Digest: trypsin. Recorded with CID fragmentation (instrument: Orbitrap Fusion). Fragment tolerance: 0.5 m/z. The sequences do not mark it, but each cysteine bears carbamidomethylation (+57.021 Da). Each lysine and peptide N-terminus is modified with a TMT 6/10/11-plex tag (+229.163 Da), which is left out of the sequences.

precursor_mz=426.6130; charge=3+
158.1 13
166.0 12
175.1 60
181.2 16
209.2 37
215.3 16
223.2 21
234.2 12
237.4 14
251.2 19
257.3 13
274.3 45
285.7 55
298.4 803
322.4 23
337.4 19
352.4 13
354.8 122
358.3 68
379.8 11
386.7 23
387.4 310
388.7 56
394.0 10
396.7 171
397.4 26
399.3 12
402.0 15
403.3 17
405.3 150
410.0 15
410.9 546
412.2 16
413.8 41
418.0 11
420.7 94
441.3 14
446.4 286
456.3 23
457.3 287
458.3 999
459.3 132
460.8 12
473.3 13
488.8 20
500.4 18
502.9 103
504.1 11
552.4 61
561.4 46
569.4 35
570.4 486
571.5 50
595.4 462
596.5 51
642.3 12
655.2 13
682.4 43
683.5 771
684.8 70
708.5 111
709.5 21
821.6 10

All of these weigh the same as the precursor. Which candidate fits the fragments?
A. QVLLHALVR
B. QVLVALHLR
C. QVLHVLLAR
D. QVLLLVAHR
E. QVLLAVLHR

A

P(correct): 0.99
Fragment matches:
458.3 y4
298.4 y5(2+)
683.5 b4
410.9 b5(2+)
570.4 b3
595.4 y5
387.4 y3
457.3 b2
446.4 b6(2+)
459.3 y4 isotope
354.8 y6(2+)
708.5 y6
502.9 b7(2+)
420.7 precursor-H2O(3+)
358.3 b1
175.1 y1
596.5 y5 isotope
571.5 b3 isotope
274.3 y2
709.5 y6 isotope